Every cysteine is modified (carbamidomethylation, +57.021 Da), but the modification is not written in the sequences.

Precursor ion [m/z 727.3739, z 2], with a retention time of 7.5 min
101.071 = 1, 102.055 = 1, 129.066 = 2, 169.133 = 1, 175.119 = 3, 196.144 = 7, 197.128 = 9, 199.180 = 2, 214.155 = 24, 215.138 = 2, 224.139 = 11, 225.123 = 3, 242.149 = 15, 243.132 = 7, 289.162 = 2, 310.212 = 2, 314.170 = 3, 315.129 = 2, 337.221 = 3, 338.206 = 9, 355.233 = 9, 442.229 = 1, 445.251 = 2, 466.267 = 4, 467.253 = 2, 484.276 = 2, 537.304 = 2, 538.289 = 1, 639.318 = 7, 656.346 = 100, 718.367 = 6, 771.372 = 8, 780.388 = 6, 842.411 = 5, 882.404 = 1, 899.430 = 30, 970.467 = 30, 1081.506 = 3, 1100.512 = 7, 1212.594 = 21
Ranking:
1. QLLEAGADPNGVNR	0.99
Modifications: none
Monoisotopic mass: 1452.7321 Da
Precursor mass error: +0.8 ppm
Matched intensity: 92%
Neutral mass: 1452.733 Da
Order not shown by the fragments: Q1-L2, P9-N10, G11-V12
Fragment matches: 656.35 (y6), 970.47 (y10), 899.43 (y9), 214.16 (a2), 1212.59 (y12), 242.15 (b2), 224.14 (b2-H2O), 355.23 (b3), 338.21 (b3-NH3), 771.37 (y7), 243.13 (internal LE), 639.32 (y6-NH3), 718.37 (prec-H2O++), 780.39 (b8-H2O), 842.41 (y8), 466.27 (b4-H2O), 314.17 (internal LEA), 337.22 (b3-H2O), 175.12 (y1), 225.12 (b2-NH3), 1081.51 (y11-H2O), 445.25 (y4), 467.25 (b4-NH3), 129.07 (internal AG), 289.16 (y2), 484.28 (b4), 315.13 (internal AGAD), 215.14 (internal LE-CO), 537.30 (b5-H2O), 101.07 (a1), 882.40 (y9-NH3), 102.06 (immonium E), 538.29 (b5-NH3)

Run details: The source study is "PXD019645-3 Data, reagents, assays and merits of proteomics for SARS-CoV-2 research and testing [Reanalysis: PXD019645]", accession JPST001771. Sample details: material: cells. Cleaved with trypsin. The mass spectrometer was Orbitrap Fusion Lumos.